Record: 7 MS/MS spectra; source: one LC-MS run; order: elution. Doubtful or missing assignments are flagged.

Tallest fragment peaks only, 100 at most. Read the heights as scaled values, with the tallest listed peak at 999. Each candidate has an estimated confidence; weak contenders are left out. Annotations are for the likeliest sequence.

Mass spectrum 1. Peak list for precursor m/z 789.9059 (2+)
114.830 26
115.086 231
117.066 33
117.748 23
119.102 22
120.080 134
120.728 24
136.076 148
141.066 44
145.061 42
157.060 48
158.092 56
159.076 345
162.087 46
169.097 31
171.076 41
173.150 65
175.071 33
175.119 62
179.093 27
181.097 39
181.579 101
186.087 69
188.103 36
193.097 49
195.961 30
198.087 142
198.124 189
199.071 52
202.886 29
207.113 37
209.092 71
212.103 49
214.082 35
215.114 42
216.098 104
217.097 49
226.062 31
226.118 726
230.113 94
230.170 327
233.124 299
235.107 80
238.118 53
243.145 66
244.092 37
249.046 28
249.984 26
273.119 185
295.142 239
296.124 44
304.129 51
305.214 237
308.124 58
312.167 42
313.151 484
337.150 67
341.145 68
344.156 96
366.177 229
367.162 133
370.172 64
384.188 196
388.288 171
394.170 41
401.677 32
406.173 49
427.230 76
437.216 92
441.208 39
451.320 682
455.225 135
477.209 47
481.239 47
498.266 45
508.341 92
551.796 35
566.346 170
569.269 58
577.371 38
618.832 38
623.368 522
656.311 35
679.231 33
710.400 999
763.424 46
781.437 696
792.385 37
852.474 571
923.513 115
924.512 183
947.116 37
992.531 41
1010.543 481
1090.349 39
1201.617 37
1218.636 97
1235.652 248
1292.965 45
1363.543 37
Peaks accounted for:
451.320 y(1) +K(+304.21)
566.346 y(2) +D
623.368 y(3) +G
710.400 y(4) +S
781.437 y(5) +A
852.474 y(6) +A
923.513 y(7) +A
1010.543 y(8) +S
1235.652 y(10) +PQ
159.076 b(2) +AS
216.098 b(3) +G
344.156 b(4) +Q
441.208 b(5) +P
569.269 b(6) +Q
763.424 y(5)-H2O
992.531 y(8)-H2O
1218.636 y(10)-NH3
141.066 b(2)-H2O
198.087 b(3)-H2O
188.103 a(3)
117.066 SG-CO internal
145.061 SG internal
158.092 GQ-CO internal
186.087 GQ internal
198.124 QP-CO internal
212.103 SAA-H2O internal
226.118 QP internal
230.113 SAA internal
273.119 SGQ internal
295.142 PQS-H2O internal
313.151 PQS internal
370.172 SGQP internal
384.188 PQSA internal
455.225 PQSAA internal
305.214 tag ion
What it could be:
* ASGQPQSAAASGDK(+304.21) | high
Share of listed intensity explained: 65% | Bonds covered: 12 of 13 | Source protein: ADP-ribosylation factor GTPase-activating protein 1 (Arfgap1, Q9EPJ9) | Location: 149-162

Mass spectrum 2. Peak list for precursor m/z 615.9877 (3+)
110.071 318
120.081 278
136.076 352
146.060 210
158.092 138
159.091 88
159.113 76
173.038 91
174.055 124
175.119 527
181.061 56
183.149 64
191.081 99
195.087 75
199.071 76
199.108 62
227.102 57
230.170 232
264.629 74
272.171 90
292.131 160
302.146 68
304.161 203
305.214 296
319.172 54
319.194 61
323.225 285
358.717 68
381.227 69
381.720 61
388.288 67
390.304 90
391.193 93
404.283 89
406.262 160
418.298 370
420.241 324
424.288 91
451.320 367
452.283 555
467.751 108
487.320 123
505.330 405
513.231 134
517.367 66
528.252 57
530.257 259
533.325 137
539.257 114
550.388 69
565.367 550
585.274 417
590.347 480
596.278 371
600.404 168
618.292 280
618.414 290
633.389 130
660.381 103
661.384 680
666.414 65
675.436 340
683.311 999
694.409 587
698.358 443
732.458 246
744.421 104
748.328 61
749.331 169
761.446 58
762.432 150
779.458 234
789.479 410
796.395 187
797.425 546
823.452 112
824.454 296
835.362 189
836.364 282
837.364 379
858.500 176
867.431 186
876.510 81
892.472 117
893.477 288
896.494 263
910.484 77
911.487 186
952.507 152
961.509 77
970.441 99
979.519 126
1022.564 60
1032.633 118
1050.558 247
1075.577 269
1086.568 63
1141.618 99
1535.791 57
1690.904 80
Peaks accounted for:
175.119 y(1) +R
319.172 y(3) +GS
539.257 y(5) +GY
596.278 y(6) +G
683.311 y(7) +S
796.395 y(8) +I
867.431 y(9) +A
970.441 y(10) +C
418.298 b(1) +(+304.21)-I
505.330 b(2) +S
618.414 b(3) +I
675.436 b(4) +G
732.458 b(5) +G
789.479 b(6) +G
876.510 b(7) +S
979.519 b(8) +C
1050.558 b(9) +A
158.092 y(1)-NH3
302.146 y(3)-NH3
487.320 b(2)-H2O
600.404 b(3)-H2O
858.500 b(7)-H2O
961.509 b(8)-H2O
390.304 a(1)
1022.564 a(9)
136.076 immonium Y
305.214 tag ion
What it could be:
* (+304.21)-ISIGGGSCAISGGYGSR | high
Share of listed intensity explained: 33% | Bonds covered: 14 of 16

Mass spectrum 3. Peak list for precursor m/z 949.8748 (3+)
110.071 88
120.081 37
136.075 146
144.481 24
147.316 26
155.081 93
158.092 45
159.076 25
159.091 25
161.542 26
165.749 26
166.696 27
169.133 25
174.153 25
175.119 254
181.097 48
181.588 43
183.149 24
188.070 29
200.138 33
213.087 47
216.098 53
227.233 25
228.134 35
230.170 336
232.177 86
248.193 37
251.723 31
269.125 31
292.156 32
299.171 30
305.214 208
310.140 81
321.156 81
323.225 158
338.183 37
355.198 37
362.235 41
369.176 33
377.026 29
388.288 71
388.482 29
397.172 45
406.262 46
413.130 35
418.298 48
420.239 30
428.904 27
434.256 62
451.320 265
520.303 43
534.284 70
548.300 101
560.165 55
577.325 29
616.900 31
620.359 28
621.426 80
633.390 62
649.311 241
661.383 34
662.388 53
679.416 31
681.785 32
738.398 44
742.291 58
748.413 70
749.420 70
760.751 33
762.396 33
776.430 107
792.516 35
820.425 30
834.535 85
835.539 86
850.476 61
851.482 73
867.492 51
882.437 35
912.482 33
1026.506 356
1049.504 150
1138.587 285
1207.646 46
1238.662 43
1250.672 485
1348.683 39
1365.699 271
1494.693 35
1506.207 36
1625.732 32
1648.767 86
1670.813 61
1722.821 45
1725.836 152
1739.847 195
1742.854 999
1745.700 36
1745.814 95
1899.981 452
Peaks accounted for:
451.320 y(1) +K(+304.21)
621.426 y(3) +GI
834.535 y(6) +GGV
434.256 b(1) +(+304.21)-E
548.300 b(2) +N
661.383 b(3) +L
748.413 b(4) +S
1026.506 b(6) +YD
1238.662 b(8) +LV
406.262 a(1)
520.303 a(2)
633.390 a(3)
136.075 immonium Y
305.214 tag ion
835.539 y(6) iso1
What it could be:
* (+304.21)-ENLSYDLVPMK(+304.21)N(+0.98)GGVGIK(+304.21) | fairly high
Share of listed intensity explained: 19% | Bonds covered: 9 of 17 | Source protein: Heat shock protein 105 kDa (Hsph1, Q61699) | Location: 85-102

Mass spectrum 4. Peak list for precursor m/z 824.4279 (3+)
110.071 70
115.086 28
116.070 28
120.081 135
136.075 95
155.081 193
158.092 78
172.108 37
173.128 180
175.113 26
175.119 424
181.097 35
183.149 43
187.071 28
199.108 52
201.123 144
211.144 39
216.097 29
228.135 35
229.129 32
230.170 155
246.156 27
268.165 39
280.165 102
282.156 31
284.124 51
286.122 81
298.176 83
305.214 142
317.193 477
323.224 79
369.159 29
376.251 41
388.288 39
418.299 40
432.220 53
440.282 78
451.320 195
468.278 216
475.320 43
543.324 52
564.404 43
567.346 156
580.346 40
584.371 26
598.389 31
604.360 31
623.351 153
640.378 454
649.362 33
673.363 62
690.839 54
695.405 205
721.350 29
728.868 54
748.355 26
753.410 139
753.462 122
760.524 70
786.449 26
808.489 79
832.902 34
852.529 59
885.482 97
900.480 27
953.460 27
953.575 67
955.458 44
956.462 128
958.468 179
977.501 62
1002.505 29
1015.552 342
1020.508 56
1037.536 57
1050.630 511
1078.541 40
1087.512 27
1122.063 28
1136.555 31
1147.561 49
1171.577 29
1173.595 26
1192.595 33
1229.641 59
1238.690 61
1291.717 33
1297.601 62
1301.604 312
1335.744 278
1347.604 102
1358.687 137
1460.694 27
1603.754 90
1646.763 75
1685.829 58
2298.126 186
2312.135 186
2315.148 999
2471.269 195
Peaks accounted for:
175.119 y(1) +R
246.156 y(2) +A
317.193 y(3) +A
432.220 y(4) +D
673.363 y(6) +LQ
786.449 y(7) +L
1015.552 y(9) +TQ
1229.641 y(11) +VD
1358.687 y(12) +E
748.355 y(13)++ +D(+21.98)
1002.505 y(18)++
468.278 b(1) +(+304.21)-Y
567.346 b(2) +V
695.405 b(3) +Q
808.489 b(4) +L
1685.829 b(12)
158.092 y(1)-NH3
229.129 y(2)-NH3
1646.763 y(15)-NH3
440.282 a(1)
2471.269 precursor
136.075 immonium Y
305.214 tag ion
What it could be:
* (+304.21)-YVQLPADEVDTQLLQDAAR, carrying a sodium ion in place of a proton (+21.982 Da) at an undetermined site | fairly high
Source protein: U6 snRNA-associated Sm-like protein LSm2 (Lsm2, O35900) | Location: 69-87

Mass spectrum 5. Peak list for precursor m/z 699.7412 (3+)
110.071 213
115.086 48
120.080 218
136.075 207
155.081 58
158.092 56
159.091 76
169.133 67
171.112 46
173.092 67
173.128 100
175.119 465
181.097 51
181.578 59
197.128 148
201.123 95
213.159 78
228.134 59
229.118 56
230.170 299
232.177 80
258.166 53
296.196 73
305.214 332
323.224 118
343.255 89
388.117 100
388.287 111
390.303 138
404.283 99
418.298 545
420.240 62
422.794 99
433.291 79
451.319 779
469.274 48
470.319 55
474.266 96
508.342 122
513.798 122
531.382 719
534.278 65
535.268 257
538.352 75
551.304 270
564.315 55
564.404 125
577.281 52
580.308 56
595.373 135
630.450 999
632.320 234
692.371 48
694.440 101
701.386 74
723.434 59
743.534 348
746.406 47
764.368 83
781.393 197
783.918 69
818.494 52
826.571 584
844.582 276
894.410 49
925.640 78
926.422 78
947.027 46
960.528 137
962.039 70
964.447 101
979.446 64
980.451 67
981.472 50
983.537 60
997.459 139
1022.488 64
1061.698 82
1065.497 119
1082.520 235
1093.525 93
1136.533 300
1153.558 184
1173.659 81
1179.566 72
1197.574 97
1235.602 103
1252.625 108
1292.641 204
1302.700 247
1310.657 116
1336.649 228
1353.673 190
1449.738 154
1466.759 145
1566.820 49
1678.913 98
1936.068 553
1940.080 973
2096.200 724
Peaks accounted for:
175.119 y(1) +R
551.304 y(4) +GYR
781.393 y(6) +TE
981.472 y(8) +AE
1082.520 y(9) +T
1153.558 y(10) +A
577.281 y(10)++
1252.625 y(11) +V
1353.673 y(12) +T
1466.759 y(13) +I
1678.913 y(15) +LV
418.298 b(1) +(+304.21)-L
531.382 b(2) +L
630.450 b(3) +V
743.534 b(4) +I
844.582 b(5) +T
158.092 y(1)-NH3
534.278 y(4)-NH3
764.368 y(6)-NH3
964.447 y(8)-NH3
1065.497 y(9)-NH3
1136.533 y(10)-NH3
1235.602 y(11)-NH3
1336.649 y(12)-NH3
1449.738 y(13)-NH3
826.571 b(5)-H2O
925.640 b(6)-H2O
390.303 a(1)
2096.200 precursor
155.081 AT-H2O internal
171.112 VA internal
173.092 AT internal
173.128 TV-CO internal
201.123 TV internal
213.159 LV internal
136.075 immonium Y
305.214 tag ion
What it could be:
* (+304.21)-LLVITVATAETEGYRR with an M+1 precursor | high
Share of listed intensity explained: 51% | Bonds covered: 11 of 15 | Source protein: Multifunctional procollagen lysine hydroxylase and glycosyltransferase LH3 (Plod3, Q9R0E1) | Location: 42-57

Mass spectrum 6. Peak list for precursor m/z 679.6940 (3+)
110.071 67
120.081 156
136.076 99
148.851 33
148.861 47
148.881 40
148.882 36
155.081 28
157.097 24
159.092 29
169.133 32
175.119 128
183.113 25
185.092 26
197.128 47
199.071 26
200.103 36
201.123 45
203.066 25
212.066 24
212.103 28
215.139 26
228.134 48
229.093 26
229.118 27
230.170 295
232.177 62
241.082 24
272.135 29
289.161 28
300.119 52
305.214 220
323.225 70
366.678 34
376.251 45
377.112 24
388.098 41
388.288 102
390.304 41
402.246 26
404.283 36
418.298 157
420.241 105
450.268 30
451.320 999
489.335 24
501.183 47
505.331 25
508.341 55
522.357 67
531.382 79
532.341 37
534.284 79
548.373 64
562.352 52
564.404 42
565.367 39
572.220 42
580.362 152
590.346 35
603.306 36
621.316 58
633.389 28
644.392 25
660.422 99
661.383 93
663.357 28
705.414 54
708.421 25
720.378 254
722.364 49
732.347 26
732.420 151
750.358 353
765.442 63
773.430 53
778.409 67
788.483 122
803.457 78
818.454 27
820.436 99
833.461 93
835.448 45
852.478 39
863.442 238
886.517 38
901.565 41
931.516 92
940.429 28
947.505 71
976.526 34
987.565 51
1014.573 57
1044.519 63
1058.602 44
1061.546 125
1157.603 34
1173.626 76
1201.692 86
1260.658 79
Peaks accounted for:
175.119 y(1) +R
289.161 y(2) +N
402.246 y(3) +I
663.357 y(5) +NF
720.378 y(6) +G
833.461 y(7) +L
947.505 y(8) +N
1061.546 y(9) +N
420.241 b(1) +(+304.21)-N(+0.98)
534.284 b(2) +N
621.316 b(3) +S
750.358 b(4) +E
863.442 b(5) +L
976.526 b(6) +L
272.135 y(2)-NH3
1044.519 y(9)-NH3
1157.603 y(10)-NH3
603.306 b(3)-H2O
732.347 b(4)-H2O
722.364 a(4)
835.448 a(5)
120.081 immonium F
305.214 tag ion
What it could be:
* (+304.21)-N(+0.98)NSELLNNLGNFINR | fairly high
Share of listed intensity explained: 30% | Bonds covered: 13 of 14 | Source protein: Methionine--tRNA ligase, cytoplasmic (Mars1, Q68FL6) | Location: 644-658

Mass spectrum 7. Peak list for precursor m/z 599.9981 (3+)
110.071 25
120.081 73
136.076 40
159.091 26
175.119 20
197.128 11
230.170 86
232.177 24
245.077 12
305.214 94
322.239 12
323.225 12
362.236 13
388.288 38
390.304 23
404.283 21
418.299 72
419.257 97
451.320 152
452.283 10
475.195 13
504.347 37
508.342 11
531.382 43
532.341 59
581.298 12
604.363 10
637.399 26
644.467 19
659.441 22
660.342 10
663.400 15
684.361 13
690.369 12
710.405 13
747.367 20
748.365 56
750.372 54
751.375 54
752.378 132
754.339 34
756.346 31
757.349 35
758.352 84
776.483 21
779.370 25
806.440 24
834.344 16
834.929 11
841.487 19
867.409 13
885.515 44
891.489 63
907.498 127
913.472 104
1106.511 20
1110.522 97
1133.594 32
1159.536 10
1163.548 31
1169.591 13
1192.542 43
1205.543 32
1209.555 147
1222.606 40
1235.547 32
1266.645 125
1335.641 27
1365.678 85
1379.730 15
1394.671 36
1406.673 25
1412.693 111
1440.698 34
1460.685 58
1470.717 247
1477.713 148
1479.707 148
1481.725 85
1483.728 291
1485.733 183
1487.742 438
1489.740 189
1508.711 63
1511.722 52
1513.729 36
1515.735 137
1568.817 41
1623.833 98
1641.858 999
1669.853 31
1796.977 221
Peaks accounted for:
451.320 y(1) +K(+304.21)
637.399 y(2) +W
885.515 y(4) +FT
1169.591 y(6) +FD(+21.98)
1266.645 y(7) +P
1379.730 y(8) +L
690.369 y(8)++
419.257 b(1) +(+304.21)-N
532.341 b(2) +L
913.472 b(5) +PFD(+21.98)
504.347 a(2)
120.081 immonium F
159.091 immonium W
305.214 tag ion
What it could be:
* (+304.21)-NLPFDFTWK(+304.21) with a sodium ion in place of a proton (+21.982 Da); the site is not settled | low

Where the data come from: Organism: Mus musculus. Experimental condition: material: chondrocytes; extract: total protein (unenriched); fraction: 08. Digest: trypsin. Spectra were acquired on Orbitrap Fusion Lumos.